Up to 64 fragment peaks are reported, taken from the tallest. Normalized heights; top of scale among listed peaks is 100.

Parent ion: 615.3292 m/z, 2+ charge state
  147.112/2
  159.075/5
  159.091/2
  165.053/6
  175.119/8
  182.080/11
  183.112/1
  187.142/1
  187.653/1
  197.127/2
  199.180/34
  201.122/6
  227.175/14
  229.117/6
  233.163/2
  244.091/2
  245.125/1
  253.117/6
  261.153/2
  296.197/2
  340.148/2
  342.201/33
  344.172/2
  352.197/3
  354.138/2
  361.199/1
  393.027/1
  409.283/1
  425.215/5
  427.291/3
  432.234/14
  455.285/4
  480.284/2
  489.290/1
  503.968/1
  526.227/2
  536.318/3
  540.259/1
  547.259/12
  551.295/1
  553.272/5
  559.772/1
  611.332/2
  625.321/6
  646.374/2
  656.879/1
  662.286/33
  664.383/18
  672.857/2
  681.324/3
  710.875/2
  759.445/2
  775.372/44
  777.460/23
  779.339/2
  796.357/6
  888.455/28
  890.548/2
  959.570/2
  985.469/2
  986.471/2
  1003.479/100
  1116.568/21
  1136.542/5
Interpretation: ILDLIDDAWR
Estimated confidence: almost certain, 99%
Modified residues: none
Precursor mass error: -1.1 ppm
Backbone bonds with an ion: 9 of 9
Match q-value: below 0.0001
Neutral mass: 1228.644 Da
Residues whose order the peaks leave open: none
Ions assigned: y(8) (1003.479), y(6) (775.372), a(2) (199.180), y(5) (662.286), b(3) (342.201), y(7) (888.455), y(9) (1116.568), b(2) (227.175), y(3) (432.234), y(4) (547.259), y(1) (175.119), LD internal (229.117), LD-CO internal (201.122), b(4) (455.285), a(4) (427.291), immonium W (159.091), y(2)-NH3 (344.172), y(8)-H2O (985.469), y(2) (361.199)

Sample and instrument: Organism(s): Homo sapiens. The sample: strain: HCT116; material: cells; treatment: doxorubicin and biotin; dose: doxorubicin 1 µM; biotin 50 µM; time: 24 h; medium: McCoy's 5A with dialyzed FBS; extract: streptavidin enrichment of biotinylated proteins. Enzyme used for proteolysis: trypsin. Instrument of acquisition: Q Exactive. Peaks come from MaxQuant's processed lists, in which most multiply charged fragments are given as 1+.